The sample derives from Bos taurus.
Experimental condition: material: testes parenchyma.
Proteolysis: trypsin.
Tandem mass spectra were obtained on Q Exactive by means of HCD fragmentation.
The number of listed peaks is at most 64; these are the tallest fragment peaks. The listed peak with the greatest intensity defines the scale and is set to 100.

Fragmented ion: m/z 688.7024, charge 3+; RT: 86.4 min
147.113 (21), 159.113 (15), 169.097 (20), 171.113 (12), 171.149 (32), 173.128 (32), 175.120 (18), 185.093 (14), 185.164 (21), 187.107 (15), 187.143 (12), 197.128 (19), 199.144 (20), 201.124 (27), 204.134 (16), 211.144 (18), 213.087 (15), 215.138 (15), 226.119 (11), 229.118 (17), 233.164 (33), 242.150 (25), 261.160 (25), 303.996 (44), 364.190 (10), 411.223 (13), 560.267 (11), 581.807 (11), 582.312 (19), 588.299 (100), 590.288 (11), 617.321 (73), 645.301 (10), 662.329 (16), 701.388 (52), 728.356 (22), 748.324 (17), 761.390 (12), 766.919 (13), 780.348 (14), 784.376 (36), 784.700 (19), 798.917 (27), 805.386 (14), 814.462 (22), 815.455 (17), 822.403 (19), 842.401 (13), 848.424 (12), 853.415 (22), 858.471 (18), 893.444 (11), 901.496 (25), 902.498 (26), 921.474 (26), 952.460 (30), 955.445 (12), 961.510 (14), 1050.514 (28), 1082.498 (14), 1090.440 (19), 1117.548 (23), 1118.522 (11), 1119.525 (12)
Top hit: LNHQESLVELSLLPDATGK
Reliability: confident
Modifications: none; Elemental formula: C90H150N24O31; Monoisotopic mass: 2063.0899 Da; Precursor mass error: -2.2 ppm; Share of listed intensity explained: 33%; Cleavages seen: 9 of 18; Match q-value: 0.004; Species: Bos taurus; Neutral mass: 2063.085 Da; Order taken from the database: L1-L7, P14-T17
Fragment annotation:
147.113 21 y1
159.113 15 n/a
169.097 20 n/a
171.113 12 n/a
171.149 32 n/a
173.128 32 n/a
175.120 18 n/a
185.093 14 n/a
185.164 21 n/a
187.107 15 y2-NH3
187.143 12 n/a
197.128 19 n/a
199.144 20 n/a
201.124 27 n/a
204.134 16 y2
211.144 18 n/a
213.087 15 n/a
215.138 15 n/a
226.119 11 n/a
229.118 17 n/a
233.164 33 n/a
242.150 25 n/a
261.160 25 n/a
303.996 44 n/a
364.190 10 n/a
411.223 13 n/a
560.267 11 n/a
581.807 11 n/a
582.312 19 b10 2+
588.299 100 y6
590.288 11 n/a
617.321 73 b11-NH3 2+
645.301 10 n/a
662.329 16 n/a
701.388 52 y7
728.356 22 n/a
748.324 17 n/a
761.390 12 n/a
766.919 13 n/a
780.348 14 n/a
784.376 36 n/a
784.700 19 n/a
798.917 27 n/a
805.386 14 b7-NH3
814.462 22 y8
815.455 17 n/a
822.403 19 b7
842.401 13 n/a
848.424 12 n/a
853.415 22 n/a
858.471 18 n/a
893.444 11 n/a
901.496 25 y9
902.498 26 y9 isotope
921.474 26 b8
952.460 30 n/a
955.445 12 n/a
961.510 14 n/a
1050.514 28 b9
1082.498 14 n/a
1090.440 19 n/a
1117.548 23 n/a
1118.522 11 n/a
1119.525 12 n/a